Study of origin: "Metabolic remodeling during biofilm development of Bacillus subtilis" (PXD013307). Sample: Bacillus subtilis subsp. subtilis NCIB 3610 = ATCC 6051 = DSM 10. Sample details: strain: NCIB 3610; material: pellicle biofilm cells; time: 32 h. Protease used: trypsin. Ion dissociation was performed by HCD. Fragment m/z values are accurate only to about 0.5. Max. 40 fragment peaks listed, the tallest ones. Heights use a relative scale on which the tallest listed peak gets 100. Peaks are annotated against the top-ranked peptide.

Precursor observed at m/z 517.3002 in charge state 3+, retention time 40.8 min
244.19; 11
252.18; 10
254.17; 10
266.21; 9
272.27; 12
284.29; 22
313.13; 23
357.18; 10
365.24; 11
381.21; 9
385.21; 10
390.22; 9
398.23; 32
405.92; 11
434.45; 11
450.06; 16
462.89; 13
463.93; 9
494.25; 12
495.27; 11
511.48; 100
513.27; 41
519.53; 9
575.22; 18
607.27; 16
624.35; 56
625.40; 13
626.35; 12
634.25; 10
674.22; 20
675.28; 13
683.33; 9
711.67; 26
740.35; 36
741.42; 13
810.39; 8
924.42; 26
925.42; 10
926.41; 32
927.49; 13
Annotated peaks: 313.13 [b3]; 398.23 [y3]; 405.92 [y6^2+]; 434.45 [y7^2+]; 462.89 [y8^2+]; 494.25 [y4-17]; 513.27 [b5]; 519.53 [y9^2+]; 624.35 [y5]; 625.40 [y5 13C]; 683.33 [b7]; 711.67 [y13^2+]; 740.35 [b8]; 741.42 [b8 13C]; 810.39 [y6]; 924.42 [y8]; 925.42 [y8 13C]; 926.41 [b9]; 927.49 [b9 13C]
Peptide matches: {"KPSSILGGWIINHK": "99%"}
Mods: none
Molecular formula: C72H116N20O18
Precursor error: +0.7 ppm
Explained intensity: 53%
Protein: Spore coat protein E (cotE, P14016)
Protein's organism: Bacillus subtilis